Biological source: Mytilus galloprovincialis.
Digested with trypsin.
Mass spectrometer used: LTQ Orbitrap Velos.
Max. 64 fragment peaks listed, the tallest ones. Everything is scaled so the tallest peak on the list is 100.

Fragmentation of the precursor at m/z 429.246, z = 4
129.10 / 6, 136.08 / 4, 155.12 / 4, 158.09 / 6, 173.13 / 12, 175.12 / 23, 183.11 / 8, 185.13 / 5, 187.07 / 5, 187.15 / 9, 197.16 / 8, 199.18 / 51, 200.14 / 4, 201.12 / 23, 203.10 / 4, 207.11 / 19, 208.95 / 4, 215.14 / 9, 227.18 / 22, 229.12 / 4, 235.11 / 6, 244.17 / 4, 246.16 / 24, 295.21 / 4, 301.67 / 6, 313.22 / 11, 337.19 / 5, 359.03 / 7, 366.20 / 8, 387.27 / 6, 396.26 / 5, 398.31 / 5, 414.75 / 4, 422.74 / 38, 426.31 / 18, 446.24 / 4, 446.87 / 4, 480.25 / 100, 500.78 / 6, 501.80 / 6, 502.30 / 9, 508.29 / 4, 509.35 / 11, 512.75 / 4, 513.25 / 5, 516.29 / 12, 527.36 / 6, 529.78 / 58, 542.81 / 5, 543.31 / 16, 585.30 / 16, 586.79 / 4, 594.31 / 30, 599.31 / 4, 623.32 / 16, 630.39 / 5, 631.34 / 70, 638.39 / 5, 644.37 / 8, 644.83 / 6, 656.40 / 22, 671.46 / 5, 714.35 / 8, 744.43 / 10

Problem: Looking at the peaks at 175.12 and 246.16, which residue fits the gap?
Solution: A residue mass of 71.04, that of alanine (A), matches the observed gap of 71.04.

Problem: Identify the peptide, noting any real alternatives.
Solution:
  KLAITEVDLERAEAR - 0.99

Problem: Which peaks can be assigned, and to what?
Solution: 480.25 (y8++), 529.78 (y9++), 422.74 (y7++), 594.31 (y10++), 246.16 (y2), 201.12 (EV-CO internal), 175.12 (y1), 656.40 (b6), 426.31 (b4), 509.35 (b5-H2O), 313.22 (b3), 187.15 (IT-CO internal), 215.14 (IT internal), 366.20 (y6++), 714.35 (y6-NH3), 644.83 (y11++), 301.67 (y5++), 158.09 (y1-NH3), 527.36 (b5), 398.31 (a4), 638.39 (b6-H2O), 185.13 (LA internal), 229.12 (EV internal), 446.24 (y4), 295.21 (b3-H2O)